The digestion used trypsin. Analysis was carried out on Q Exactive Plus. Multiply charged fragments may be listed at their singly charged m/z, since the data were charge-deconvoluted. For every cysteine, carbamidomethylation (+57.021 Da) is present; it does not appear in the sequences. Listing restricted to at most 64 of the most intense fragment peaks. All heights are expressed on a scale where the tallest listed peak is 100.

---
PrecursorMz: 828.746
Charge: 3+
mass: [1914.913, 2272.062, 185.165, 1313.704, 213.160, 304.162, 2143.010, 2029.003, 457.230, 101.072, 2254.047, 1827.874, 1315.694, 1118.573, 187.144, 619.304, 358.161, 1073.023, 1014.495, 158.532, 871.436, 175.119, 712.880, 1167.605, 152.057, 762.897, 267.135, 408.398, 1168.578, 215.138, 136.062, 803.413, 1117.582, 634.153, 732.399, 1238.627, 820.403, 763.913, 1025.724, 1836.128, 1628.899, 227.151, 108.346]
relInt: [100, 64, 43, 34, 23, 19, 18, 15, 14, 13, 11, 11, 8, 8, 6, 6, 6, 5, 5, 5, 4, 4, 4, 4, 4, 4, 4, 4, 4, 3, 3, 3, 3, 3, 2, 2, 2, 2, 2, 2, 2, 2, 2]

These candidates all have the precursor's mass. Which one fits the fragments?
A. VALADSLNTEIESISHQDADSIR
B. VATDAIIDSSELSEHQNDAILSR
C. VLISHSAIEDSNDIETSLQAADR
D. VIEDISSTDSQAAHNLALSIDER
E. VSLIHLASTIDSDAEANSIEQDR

Answer D: VIEDISSTDSQAAHNLALSIDER. Matched b and y ions by option: 2 for A, 1 for B, 3 for C, 16 for D and 1 for E.

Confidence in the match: 0.99
Ions assigned: 175.119 = y1; 304.162 = y2; 619.304 = y5; 732.399 = y6; 803.413 = y7; 1167.605 = y10; 1238.627 = y11; 762.897 = y14 2+; 820.403 = y15 2+; 1827.874 = y17; 1914.913 = y18; 1014.495 = y19 2+; 2143.010 = y20; 2272.062 = y21; 213.160 = b2; 457.230 = b4; 2254.047 = y21-H2O; 185.165 = a2; 358.161 = internal IED; 101.072 = imm Q